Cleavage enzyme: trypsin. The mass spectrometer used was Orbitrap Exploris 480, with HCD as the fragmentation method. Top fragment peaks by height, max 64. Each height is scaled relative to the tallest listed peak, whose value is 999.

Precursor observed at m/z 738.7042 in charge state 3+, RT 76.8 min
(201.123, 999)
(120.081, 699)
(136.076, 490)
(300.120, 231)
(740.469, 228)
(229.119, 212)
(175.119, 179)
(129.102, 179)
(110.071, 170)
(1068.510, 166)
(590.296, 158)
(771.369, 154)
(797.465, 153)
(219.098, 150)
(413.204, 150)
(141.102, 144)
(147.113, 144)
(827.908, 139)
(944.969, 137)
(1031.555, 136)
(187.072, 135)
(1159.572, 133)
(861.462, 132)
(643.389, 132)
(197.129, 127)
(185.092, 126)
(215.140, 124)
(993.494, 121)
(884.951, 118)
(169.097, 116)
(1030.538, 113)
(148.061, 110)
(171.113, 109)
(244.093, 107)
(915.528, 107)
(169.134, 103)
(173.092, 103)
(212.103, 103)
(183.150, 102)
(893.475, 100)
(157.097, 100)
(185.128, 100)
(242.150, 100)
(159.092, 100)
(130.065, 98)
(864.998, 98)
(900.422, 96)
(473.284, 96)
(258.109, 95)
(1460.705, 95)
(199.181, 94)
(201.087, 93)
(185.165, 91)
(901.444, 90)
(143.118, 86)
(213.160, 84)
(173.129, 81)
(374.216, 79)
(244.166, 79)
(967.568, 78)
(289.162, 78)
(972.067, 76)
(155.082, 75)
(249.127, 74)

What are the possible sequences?
DIPSDLLSDVEHYREILAE [99%]

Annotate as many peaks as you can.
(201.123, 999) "a2"
(120.081, 699) "n/a"
(136.076, 490) "imm(Y)"
(300.120, 231) "int PSD"
(740.469, 228) "n/a"
(229.119, 212) "b2"
(175.119, 179) "n/a"
(129.102, 179) "n/a"
(110.071, 170) "imm(H)"
(1068.510, 166) "n/a"
(590.296, 158) "n/a"
(771.369, 154) "n/a"
(797.465, 153) "n/a"
(219.098, 150) "y2"
(413.204, 150) "b4"
(141.102, 144) "n/a"
(147.113, 144) "n/a"
(827.908, 139) "n/a"
(944.969, 137) "y16^2"
(1031.555, 136) "n/a"
(187.072, 135) "n/a"
(1159.572, 133) "y9"
(861.462, 132) "n/a"
(643.389, 132) "n/a"
(197.129, 127) "n/a"
(185.092, 126) "n/a"
(215.140, 124) "n/a"
(993.494, 121) "y17^2"
(884.951, 118) "n/a"
(169.097, 116) "n/a"
(1030.538, 113) "y8"
(148.061, 110) "y1"
(171.113, 109) "n/a"
(244.093, 107) "n/a"
(915.528, 107) "n/a"
(169.134, 103) "n/a"
(173.092, 103) "n/a"
(212.103, 103) "n/a"
(183.150, 102) "n/a"
(893.475, 100) "y7"
(157.097, 100) "n/a"
(185.128, 100) "n/a"
(242.150, 100) "n/a"
(159.092, 100) "n/a"
(130.065, 98) "n/a"
(864.998, 98) "n/a"
(900.422, 96) "n/a"
(473.284, 96) "n/a"
(258.109, 95) "n/a"
(1460.705, 95) "y12"
(199.181, 94) "n/a"
(201.087, 93) "y2-18"
(185.165, 91) "n/a"
(901.444, 90) "n/a"
(143.118, 86) "n/a"
(213.160, 84) "n/a"
(173.129, 81) "n/a"
(374.216, 79) "n/a"
(244.166, 79) "n/a"
(967.568, 78) "n/a"
(289.162, 78) "n/a"
(972.067, 76) "n/a"
(155.082, 75) "n/a"
(249.127, 74) "n/a"